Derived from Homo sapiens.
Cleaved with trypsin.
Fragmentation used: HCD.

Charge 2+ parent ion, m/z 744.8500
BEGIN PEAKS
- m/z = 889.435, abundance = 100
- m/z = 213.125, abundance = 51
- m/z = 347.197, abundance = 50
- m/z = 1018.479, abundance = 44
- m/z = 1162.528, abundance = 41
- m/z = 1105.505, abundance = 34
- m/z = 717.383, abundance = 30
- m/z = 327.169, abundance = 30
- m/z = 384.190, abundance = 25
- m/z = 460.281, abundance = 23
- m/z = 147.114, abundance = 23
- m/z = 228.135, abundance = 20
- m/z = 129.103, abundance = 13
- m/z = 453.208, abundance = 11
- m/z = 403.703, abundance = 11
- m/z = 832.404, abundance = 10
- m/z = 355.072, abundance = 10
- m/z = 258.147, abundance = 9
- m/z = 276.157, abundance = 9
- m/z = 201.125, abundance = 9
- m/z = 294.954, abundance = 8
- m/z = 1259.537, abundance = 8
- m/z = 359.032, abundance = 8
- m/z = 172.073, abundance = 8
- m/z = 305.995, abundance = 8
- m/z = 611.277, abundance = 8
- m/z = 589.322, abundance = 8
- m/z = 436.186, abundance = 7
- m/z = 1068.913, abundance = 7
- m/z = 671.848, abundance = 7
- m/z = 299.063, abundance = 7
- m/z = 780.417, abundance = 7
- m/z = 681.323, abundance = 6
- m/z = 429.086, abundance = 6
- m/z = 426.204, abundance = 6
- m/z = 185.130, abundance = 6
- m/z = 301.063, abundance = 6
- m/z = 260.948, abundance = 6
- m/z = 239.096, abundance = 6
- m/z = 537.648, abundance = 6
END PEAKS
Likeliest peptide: [+42.0106]-GINGSEGDGAEIAEK - 99%
Precursor error: +7.7 ppm; Intensity explained: 80%; Order not fixed by the main ion series: G1-I2, G9-A10
Assigned peaks: 129.103 y1-H2O | 147.114 y1 | 172.073 internal NG | 185.130 a2 | 213.125 b2 | 228.135 internal IN | 258.147 y2-H2O | 276.157 y2 | 327.169 b3 | 347.197 y3 | 384.190 b4 | 453.208 b5-H2O | 460.281 y4 | 589.322 y5 | 717.383 y7 | 832.404 y8 | 889.435 y9 | 1018.479 y10 | 1105.505 y11 | 1162.528 y12 | 1259.537 y13-NH3